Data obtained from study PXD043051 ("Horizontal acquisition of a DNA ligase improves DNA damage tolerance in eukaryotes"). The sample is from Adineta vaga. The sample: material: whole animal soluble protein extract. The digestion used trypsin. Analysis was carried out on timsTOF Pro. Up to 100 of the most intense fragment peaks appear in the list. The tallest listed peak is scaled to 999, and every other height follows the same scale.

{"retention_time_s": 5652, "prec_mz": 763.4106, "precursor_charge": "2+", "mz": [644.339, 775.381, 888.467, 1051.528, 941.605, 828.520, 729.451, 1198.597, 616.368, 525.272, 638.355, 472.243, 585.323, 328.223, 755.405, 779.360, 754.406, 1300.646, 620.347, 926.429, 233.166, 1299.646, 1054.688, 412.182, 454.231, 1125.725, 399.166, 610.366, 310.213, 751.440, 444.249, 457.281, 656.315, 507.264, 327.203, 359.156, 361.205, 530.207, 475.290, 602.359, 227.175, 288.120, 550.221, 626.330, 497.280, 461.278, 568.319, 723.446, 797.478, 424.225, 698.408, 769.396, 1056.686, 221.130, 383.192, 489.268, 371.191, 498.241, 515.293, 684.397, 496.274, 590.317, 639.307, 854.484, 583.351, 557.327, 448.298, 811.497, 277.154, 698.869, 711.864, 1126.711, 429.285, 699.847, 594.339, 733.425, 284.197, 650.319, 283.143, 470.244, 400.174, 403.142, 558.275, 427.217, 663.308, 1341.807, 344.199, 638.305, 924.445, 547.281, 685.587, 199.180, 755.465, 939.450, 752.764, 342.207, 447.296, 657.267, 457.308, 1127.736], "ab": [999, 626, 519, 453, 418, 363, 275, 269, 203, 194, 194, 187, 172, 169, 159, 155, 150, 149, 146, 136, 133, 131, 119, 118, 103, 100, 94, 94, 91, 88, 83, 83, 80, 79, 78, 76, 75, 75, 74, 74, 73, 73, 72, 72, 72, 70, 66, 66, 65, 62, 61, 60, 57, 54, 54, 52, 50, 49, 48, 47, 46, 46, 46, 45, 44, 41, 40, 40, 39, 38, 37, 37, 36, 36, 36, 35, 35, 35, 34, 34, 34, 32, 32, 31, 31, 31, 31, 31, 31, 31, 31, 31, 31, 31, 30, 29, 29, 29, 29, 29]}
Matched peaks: 199.180 [a2], 227.175 [b2], 277.154 [internal YL], 310.213 [b3-H2O], 328.223 [b3], 361.205 [y3], 399.166 [internal PWD], 424.225 [internal FYL], 447.296 [a4], 457.281 [b4-H2O], 475.290 [b4], 525.272 [internal LTFY], 530.207 [internal MPWD], 547.281 [y4], 620.347 [b5-H2O], 626.330 [y5-H2O], 638.355 [b5], 644.339 [y5], 650.319 [y10^2], 723.446 [a6], 733.425 [b6-H2O], 751.440 [b6], 754.406 [p-H2O^2], 775.381 [y6], 888.467 [y7], 1051.528 [y8], 1198.597 [y9], 1299.646 [y10], 1300.646 [y10+i]
Top candidate: LLTFYLMPWDVK
Estimated confidence: 99%
Alternatives: none close
PTMs: none
Calculated monoisotopic mass: 1524.8051 Da
Mass error: +1.0 ppm
Backbone bonds with an ion: 8 of 11
Observed mass: 1524.807 Da
Order taken from the database: D10-K12
Likely co-fragmented peptide: IASEALLVLQELVK (2+), giving 472.243 [b5], 585.323 [b6], 616.368 [y5], 698.408 [b7], 729.451 [y6], 797.478 [b8], 828.520 [y7], 941.605 [y8], 1054.688 [y9], 1125.725 [y10], 1341.807 [y12]